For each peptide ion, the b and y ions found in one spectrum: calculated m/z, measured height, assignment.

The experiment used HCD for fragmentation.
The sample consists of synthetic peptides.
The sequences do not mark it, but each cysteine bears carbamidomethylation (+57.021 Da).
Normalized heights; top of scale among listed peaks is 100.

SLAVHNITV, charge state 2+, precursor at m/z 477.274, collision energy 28
[110.0706, 6] = Imm-H;[118.0863, 47] = y1;
[201.1234, 94] = b2;[219.1339, 75] = y2;
[272.1605, 17] = b3;[311.6690, 8] = b6(2+);
[368.2110, 6] = b7(2+);[371.2289, 4] = b4;
[418.7349, 15] = b8(2+);[446.2609, 4] = y4;
[508.2878, 18] = b5;[583.3198, 19] = y5;
[622.3307, 66] = b6;[682.3882, 11] = y6;
[735.4148, 100] = b7;[753.4254, 66] = y7;
[836.4625, 33] = b8

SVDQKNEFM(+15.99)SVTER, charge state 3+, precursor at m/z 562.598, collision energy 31
[175.1190, 18] = y1;[187.1077, 55] = b2;
[302.1347, 7] = b3;[304.1616, 5] = y2;
[369.6762, 3] = y6(2+);[401.1905, 4] = b7(2+);
[405.2092, 52] = y3;[430.1932, 4] = b4;
[443.2104, 4] = y7(2+);[474.7247, 1] = b8(2+);
[504.2776, 25] = y4;[548.2424, 1] = b9(2+);
[558.2882, 2] = b5;[591.3097, 100] = y5;
[628.8006, 39] = y10(2+);[672.3311, 5] = b6;
[692.8299, 20] = y11(2+);[738.3451, 44] = y6;
[750.3434, 81] = y12(2+);[799.8776, 1] = y13(2+);
[801.3737, 20] = b7;[885.4135, 21] = y7;
[948.4421, 7] = b8;[1014.4561, 16] = y8;
[1128.4990, 33] = y9;[1256.5940, 7] = y10

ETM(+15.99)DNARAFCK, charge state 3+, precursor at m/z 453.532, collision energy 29
[147.1128, 14] = y1;[307.1435, 17] = y2;
[341.1787, 10] = y5(2+);[376.6972, 29] = y6(2+);
[433.7187, 33] = y7(2+);[491.2322, 100] = y8(2+);
[525.2490, 4] = y4;[564.7499, 45] = y9(2+);
[615.2737, 10] = y10(2+);[752.3872, 2] = y6

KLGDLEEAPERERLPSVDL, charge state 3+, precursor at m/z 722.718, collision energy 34
[132.1019, 4] = y1;[242.1863, 10] = b2;
[247.1288, 9] = y2;[299.2078, 3] = b3;
[346.1973, 2] = y3;[414.2347, 8] = b4;
[527.3188, 1] = b5;[530.2820, 8] = y5;
[542.8091, 8] = y9(2+);[607.3304, 1] = y10(2+);
[643.3661, 4] = y6;[655.8568, 5] = y11(2+);
[656.3614, 6] = b6;[684.3437, 3] = b12(2+);
[691.3754, 31] = y12(2+);[755.8966, 16] = y13(2+);
[762.3943, 1] = b13(2+);[785.4039, 3] = b7;
[799.4672, 4] = y7;[820.4179, 20] = y14(2+);
[856.4411, 1] = b8;[876.9600, 41] = y15(2+);
[928.5098, 2] = y8;[934.4734, 7] = y16(2+);
[962.9842, 100] = y17(2+);[1019.5262, 57] = y18(2+)

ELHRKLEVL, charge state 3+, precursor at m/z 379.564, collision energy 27
[132.1019, 100] = y1;[243.1339, 3] = b2;
[332.6981, 5] = b5(2+);[379.2502, 52] = y6(2+);
[389.2401, 4] = b6(2+);[447.7796, 6] = y7(2+);
[453.7614, 10] = b7(2+);[503.2956, 11] = b8(2+);
[664.3889, 7] = b5;[906.5156, 3] = b7

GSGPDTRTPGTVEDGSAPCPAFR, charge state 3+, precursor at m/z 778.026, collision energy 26
[145.0608, 1] = b2;[175.1190, 2] = y1;
[245.6423, 1] = y4(2+);[322.1874, 2] = y2;
[325.6576, 1] = y5(2+);[374.1840, 35] = y6(2+);
[393.2245, 1] = y3;[409.7025, 7] = y7(2+);
[414.1619, 2] = b5;[490.2773, 14] = y4;
[514.2438, 4] = b11(2+);[515.2096, 1] = b6;
[539.2427, 1] = y10(2+);[563.7780, 7] = b12(2+);
[603.7640, 1] = y11(2+);[628.2993, 9] = b13(2+);
[650.3079, 3] = y5;[653.2982, 1] = y12(2+);
[671.3107, 3] = b7;[685.8127, 9] = b14(2+);
[703.8221, 1] = y13(2+);[714.3235, 8] = b15(2+);
[747.3607, 100] = y6;[757.8395, 8] = b16(2+);
[772.3584, 13] = b8;[780.8592, 3] = y15(2+);
[793.3581, 12] = b17(2+);[818.3978, 15] = y7;
[841.8845, 1] = b18(2+);[905.4298, 9] = y8;
[909.4336, 1] = y17(2+);[921.8998, 1] = b19(2+);
[926.4326, 2] = b10;[959.9575, 2] = y18(2+);
[962.4512, 12] = y9;[1027.4803, 5] = b11;
[1065.9973, 1] = y20(2+);[1077.4781, 15] = y10;
[1079.4789, 3] = b22(2+);[1094.5081, 1] = y21(2+);
[1126.5487, 8] = b12;[1206.5208, 9] = y11;
[1255.5913, 3] = b13;[1305.5892, 1] = y12;
[1370.6183, 2] = b14;[1427.6398, 1] = b15;
[1514.6718, 1] = b16;[1585.7089, 5] = b17

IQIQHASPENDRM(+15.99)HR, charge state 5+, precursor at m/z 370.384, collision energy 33
[156.5926, 2] = y2(2+);[175.1190, 100] = y1;
[205.7763, 1] = y4(3+);[230.1103, 1] = y3(2+);
[242.1499, 32] = b2;[308.1608, 13] = y4(2+);
[310.6794, 7] = b5(2+);[312.1779, 20] = y2;
[346.1979, 6] = b6(2+);[355.2340, 2] = b3;
[357.4980, 7] = y8(3+);[365.6743, 9] = y5(2+);
[389.7140, 5] = b7(2+);[422.6958, 25] = y6(2+);
[455.8741, 6] = y11(3+);[459.2133, 5] = y3;
[487.2171, 24] = y7(2+);[535.7435, 27] = y8(2+);
[536.2549, 12] = y13(3+);[579.2595, 12] = y9(2+);
[614.7780, 16] = y10(2+);[683.3075, 3] = y11(2+)

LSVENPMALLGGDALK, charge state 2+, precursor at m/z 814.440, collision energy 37
[147.1128, 17] = y1;[201.1234, 48] = b2;
[260.1969, 15] = y2;[300.1918, 6] = b3;
[331.2340, 23] = y3;[429.2344, 13] = b4;
[446.2609, 11] = y4;[503.2824, 25] = y5;
[543.3048, 10] = y11(2+);[560.3038, 98] = y6;
[673.3879, 73] = y7;[771.3705, 1] = b7;
[786.4720, 47] = y8;[842.4077, 2] = b8;
[857.5091, 50] = y9;[955.4918, 1] = b9;
[988.5496, 24] = y10;[1068.5758, 1] = b10;
[1085.6023, 100] = y11;[1182.6188, 3] = b12;
[1199.6453, 19] = y12;[1328.6879, 9] = y13;
[1427.7562, 2] = y14;[1514.7883, 2] = y15

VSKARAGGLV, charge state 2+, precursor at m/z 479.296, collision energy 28
[118.0863, 12] = y1;[187.1077, 13] = b2;
[231.1703, 4] = y2;[288.1918, 1] = y3;
[307.1927, 1] = b6(2+);[315.2027, 2] = b3;
[335.7034, 1] = b7(2+);[345.2133, 1] = y4;
[364.2141, 2] = b8(2+);[386.2398, 55] = b4;
[386.2454, 55] = y8(2+);[416.2504, 1] = y5;
[420.7561, 43] = b9(2+);[429.7614, 100] = y9(2+);
[542.3409, 3] = b5;[572.3515, 6] = y6;
[613.3780, 1] = b6;[643.3886, 27] = y7;
[670.3995, 1] = b7;[727.4210, 4] = b8;
[771.4835, 18] = y8;[840.5050, 11] = b9;
[858.5156, 14] = y9